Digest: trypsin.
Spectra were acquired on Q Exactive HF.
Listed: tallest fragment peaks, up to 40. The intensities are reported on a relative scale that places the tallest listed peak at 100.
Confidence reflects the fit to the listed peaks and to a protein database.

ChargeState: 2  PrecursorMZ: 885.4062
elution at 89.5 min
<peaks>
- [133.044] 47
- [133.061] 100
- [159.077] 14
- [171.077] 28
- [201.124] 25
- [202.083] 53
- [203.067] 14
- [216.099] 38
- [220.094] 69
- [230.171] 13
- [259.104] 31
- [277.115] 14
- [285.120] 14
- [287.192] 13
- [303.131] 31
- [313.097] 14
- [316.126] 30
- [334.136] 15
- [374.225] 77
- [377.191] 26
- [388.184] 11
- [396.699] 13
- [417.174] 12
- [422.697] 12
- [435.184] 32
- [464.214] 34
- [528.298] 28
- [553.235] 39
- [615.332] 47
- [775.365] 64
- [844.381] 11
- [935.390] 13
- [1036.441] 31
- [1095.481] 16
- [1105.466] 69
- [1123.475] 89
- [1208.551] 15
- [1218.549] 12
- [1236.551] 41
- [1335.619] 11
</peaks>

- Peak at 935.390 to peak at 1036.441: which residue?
  The gap equals 101.051 and corresponds to threonine (T), which has a residue mass of 101.048.

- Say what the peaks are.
  133.06 (y1 +N), 220.09 (y2 +S), 277.12 (y3 +G), 334.14 (y4 +G), 435.18 (y5 +T), 287.19 (b1 +(+229.16)-G), 374.23 (b2 +S), 528.30 (b4 +PG), 615.33 (b5 +S), 775.37 (b6 +C(+57.02)), 935.39 (b7 +C(+57.02)), 1036.44 (b8 +T), 1123.48 (b9 +S), 1236.55 (b10 +I), 1335.62 (b11 +V), 202.08 (y2-H2O), 203.07 (y2-NH3), 259.10 (y3-H2O), 316.13 (y4-H2O), 417.17 (y5-H2O), 1105.47 (b9-H2O), 1218.55 (b10-H2O), 1095.48 (a9), 159.08 (int(TG)), 201.12 (int(SI)), 216.10 (int(TGG)), 303.13 (int(TGGS)), 133.04 (imm. C(cam)), 230.17 (intact tag)

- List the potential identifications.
  (+229.16)-GSPGSC(+57.02)C(+57.02)TSIVTGGSN (0.99)

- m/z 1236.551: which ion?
  m/z 1236.551 represents b10, namely the first 10 residues (GSPGSCCTSI), charge 1+.

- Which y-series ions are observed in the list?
  y1, y2, y3, y4 and y5.